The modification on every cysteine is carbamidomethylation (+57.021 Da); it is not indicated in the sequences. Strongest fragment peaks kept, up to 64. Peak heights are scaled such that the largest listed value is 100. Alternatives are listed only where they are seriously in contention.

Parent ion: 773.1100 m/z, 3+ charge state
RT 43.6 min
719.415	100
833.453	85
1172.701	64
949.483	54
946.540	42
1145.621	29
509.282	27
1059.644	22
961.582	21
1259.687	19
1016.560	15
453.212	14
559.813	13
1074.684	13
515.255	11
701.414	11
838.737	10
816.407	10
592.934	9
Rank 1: LLEMGYKNPVLLLNPLGGFTK - 90%
Modified residues: none
Chemical formula: C109H177N25O28S
Calculated mass: 2316.2916 Da
Mass error: +7.2 ppm
Explained intensity: 68%
Cleavages seen: 5 of 20
Measured neutral mass: 2316.308 Da
Fragment annotation: 719.415 = y7; 833.453 = y8; 946.540 = y9; 1172.701 = y11; 949.483 = b8; 1145.621 = b10; 515.255 = b9-NH3 2+

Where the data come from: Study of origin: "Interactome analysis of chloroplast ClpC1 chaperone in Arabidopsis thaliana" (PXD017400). Derived from Arabidopsis thaliana. In vivo substrate trapping of the chloroplast chaperone CLPC1 in Arabidopsis thaliana. Rosette leaf extracts from plants expressing STREPII-tagged CLPC1 wild type or a Walker B trap mutant were affinity purified and analysed by gel-slice LC-MS/MS to find enriched interactors. The sample: material: rosette leaf, StrepTactin affinity eluate. Protease: trypsin. The instrument in this experiment was Q Exactive.